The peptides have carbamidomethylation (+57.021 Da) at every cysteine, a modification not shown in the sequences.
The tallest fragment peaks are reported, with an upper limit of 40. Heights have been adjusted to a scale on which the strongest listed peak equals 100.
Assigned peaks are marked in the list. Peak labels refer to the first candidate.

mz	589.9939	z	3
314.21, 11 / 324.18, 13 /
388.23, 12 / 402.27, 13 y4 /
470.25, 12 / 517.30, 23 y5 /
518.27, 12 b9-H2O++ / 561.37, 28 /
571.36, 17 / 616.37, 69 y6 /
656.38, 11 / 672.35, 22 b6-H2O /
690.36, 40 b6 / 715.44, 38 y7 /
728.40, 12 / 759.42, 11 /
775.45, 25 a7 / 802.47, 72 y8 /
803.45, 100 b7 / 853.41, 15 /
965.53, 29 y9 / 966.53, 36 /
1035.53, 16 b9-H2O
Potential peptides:
#1 LGRDFTLYSVVDGVVK (fairly high, 90%)
Mods: none | Formula: C81H130N20O24 | Calculated mass: 1766.9567 Da | Explained intensity: 72% | Backbone bonds with an ion: 7 of 15 | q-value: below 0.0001 | From protein: Large ribosomal subunit protein bL27 (rpmA, Q1DC96) | Taxon: Myxococcus xanthus | Residues the ladder does not order: L1-T6, G13-K16

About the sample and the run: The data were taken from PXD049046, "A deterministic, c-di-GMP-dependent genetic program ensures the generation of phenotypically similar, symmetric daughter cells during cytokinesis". Sample: Myxococcus xanthus. The sample: material: cells; treatment: biotin 100 µM and cephalexin 35 µg/ml; time: 4 h; medium: 1% CTT liquid medium; extract: streptavidin enrichment of biotinylated proteins, on-bead tryptic digest. The peptides result from digestion with trypsin. Acquisition details: instrument Orbitrap Exploris 480, fragmentation HCD.